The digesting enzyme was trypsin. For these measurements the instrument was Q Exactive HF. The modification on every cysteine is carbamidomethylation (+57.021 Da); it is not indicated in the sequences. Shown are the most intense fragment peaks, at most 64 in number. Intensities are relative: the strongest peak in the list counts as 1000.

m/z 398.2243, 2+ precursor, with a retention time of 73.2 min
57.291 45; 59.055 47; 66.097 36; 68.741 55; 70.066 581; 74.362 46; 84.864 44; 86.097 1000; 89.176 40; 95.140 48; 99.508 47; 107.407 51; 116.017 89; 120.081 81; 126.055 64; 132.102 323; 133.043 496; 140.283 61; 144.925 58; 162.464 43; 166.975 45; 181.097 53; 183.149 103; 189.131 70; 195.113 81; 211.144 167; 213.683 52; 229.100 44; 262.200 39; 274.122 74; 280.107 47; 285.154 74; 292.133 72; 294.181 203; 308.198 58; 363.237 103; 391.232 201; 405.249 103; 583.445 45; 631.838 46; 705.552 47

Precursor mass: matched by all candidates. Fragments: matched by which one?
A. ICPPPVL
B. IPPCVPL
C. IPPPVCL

(C)
Matching b and y ions: 2 for A, 3 for B and 5 for C.

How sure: probable, 95%
Ions assigned:
  86.097 imm(L/I)
  70.066 imm(P)
  133.043 imm(C(cam))
  132.102 y1
  294.181 int(PPV)
  391.232 int(PPPV)
  211.144 b2
  183.149 a2
  405.249 b4
  195.113 int(PP)
  274.122 y2-H2O
  292.133 y2
  308.198 b3